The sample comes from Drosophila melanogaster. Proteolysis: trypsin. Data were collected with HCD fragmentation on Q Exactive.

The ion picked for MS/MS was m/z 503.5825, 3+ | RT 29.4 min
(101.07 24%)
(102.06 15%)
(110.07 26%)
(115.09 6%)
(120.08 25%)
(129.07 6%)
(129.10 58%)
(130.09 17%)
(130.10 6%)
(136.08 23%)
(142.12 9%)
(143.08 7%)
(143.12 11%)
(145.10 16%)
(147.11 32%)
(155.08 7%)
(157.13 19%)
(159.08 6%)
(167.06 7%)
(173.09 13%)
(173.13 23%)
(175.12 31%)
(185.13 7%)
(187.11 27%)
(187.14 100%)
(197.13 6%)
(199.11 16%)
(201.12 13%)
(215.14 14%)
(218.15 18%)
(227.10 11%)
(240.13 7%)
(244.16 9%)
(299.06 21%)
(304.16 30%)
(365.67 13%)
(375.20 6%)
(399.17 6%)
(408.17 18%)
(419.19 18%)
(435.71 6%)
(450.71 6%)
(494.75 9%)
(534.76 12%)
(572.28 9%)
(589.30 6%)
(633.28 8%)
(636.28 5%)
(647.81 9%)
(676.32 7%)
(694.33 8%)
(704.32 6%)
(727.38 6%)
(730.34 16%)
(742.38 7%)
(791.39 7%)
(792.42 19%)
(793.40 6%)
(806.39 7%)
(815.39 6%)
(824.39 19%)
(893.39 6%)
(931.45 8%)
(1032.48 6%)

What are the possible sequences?
TIPEHNLNQEDAK, 99%

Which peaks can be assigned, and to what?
{"Q immonium": 101.07, "E immonium": 102.06, "H immonium": 110.07, "y1-H2O": 129.10, "y1-NH3": 130.09, "y1": 147.11, "a2": 187.14, "b2-H2O": 197.13, "y2-NH3": 201.12, "b2": 215.14, "y2": 218.15, "y9++": 534.76, "y11++": 647.81, "y6": 704.32, "y8": 931.45}

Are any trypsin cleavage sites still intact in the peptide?
Missed cleavages: none.

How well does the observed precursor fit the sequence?
theoretical_mz=503.5828; error=-0.7 ppm.

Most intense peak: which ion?
The annotation at m/z 187.14 is a2, which stands for the first 2 residues (TI), charge 1+, minus CO.

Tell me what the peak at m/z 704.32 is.
mz=704.32; ion=y6; description=the last 6 residues (NQEDAK), charge 1+